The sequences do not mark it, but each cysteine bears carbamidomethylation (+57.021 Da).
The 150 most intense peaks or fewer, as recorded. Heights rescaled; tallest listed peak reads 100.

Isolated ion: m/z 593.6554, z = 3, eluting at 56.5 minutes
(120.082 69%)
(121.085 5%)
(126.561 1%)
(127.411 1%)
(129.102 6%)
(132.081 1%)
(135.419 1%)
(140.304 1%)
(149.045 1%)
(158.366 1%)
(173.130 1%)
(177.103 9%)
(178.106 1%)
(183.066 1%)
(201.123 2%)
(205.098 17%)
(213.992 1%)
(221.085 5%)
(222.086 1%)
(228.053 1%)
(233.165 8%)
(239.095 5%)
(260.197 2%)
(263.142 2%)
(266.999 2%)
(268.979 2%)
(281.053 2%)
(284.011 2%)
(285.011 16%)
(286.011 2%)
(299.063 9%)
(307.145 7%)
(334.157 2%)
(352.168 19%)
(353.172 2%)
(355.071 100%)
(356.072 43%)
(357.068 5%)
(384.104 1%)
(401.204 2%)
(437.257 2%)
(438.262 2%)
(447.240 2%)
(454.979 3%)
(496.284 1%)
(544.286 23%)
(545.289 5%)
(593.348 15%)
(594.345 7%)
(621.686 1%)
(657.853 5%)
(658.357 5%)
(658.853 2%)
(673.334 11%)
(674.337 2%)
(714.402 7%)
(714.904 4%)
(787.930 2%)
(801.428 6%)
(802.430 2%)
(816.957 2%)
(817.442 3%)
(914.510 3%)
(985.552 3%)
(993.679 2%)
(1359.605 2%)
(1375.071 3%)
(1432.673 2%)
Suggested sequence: FGFLSLEALKEPANSR (0.99)
Modifications: none
Monoisotopic mass: 1777.9363 Da
From protein: Ral GTPase-activating protein subunit beta (RALGAPB, Q86X10)
Organism: Homo sapiens
Fragment ions: {"120.082": "Imm-F", "121.085": "Imm-F iso1", "173.130": "int LS-CO", "177.103": "a2", "178.106": "a2 iso1", "201.123": "int LS", "205.098": "b2", "334.157": "b3-H2O", "352.168": "b3", "353.172": "b3 iso1", "401.204": "int SLEA", "447.240": "b4-H2O", "544.286": "y5", "545.289": "y5 iso1", "657.853": "y12^2+", "658.357": "y12^2+ iso1", "658.853": "y12^2+ iso2", "673.334": "y6", "674.337": "y6 iso1", "714.402": "y13^2+", "714.904": "y13^2+ iso1", "787.930": "y14^2+", "801.428": "y7", "802.430": "y7 iso1", "914.510": "y8", "985.552": "y9"}

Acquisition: Organism of origin: Homo sapiens. The data were collected using HCD fragmentation.